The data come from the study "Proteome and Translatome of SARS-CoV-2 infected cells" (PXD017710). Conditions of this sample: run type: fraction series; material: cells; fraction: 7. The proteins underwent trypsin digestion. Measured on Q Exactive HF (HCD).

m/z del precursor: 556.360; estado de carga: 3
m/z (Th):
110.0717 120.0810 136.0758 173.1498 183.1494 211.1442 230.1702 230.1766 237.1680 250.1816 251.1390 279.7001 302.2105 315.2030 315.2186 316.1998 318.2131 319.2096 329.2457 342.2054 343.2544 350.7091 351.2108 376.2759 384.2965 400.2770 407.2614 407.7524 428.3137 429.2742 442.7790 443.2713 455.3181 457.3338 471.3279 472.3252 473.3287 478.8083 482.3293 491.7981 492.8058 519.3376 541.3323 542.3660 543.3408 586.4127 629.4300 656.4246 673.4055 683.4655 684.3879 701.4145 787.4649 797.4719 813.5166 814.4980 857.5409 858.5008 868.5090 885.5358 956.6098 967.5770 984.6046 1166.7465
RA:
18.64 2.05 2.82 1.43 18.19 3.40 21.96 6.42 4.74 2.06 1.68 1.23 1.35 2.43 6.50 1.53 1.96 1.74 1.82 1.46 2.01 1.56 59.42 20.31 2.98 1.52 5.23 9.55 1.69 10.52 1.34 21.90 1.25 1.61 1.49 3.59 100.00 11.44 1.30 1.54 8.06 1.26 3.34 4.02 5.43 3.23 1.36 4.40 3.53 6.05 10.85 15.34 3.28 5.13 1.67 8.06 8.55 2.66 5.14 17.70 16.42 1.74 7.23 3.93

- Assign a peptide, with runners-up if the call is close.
  (tmt)-LRSDIAVPIPK(tmt)
Confidence: almost certain, 99%

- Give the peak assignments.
  y1 +K(tmt) (376.2759); y2 +P (473.3287); y2(2+) (237.1680); y3 +I (586.4127); y4 +P (683.4655); b1 +(tmt)-L (343.2544); b2(2+) +R (250.1816); b4 +SD (701.4145); b4(2+) (351.2108); b5 +I (814.4980); b5(2+) (407.7524); b6 +A (885.5358); b6(2+) (443.2713); b7 +V (984.6046); b7(2+) (492.8058); b8(2+) +P (541.3323); y2-18 (455.3181); b2-17 (482.3293); b4-17 (684.3879); b4-18(2+) (342.2054); b5-17 (797.4719); b6-17 (868.5090); b7-17 (967.5770); a6 (857.5409); a7 (956.6098); int. PI-28 (183.1494); int. PI (211.1442); whole tag (230.1702)

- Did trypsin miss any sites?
  Number missed: 1, directly after R2.

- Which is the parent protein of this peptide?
  Quinone oxidoreductase (CRYZ, Q08257), residues 24 to 34.

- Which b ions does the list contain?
  b1, b2, b4, b5, b6, b7 and b8.

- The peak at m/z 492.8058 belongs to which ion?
  The peak at m/z 492.8058 belongs to b7(2+), i.e. the first 7 residues (LRSDIAV), charge 2+.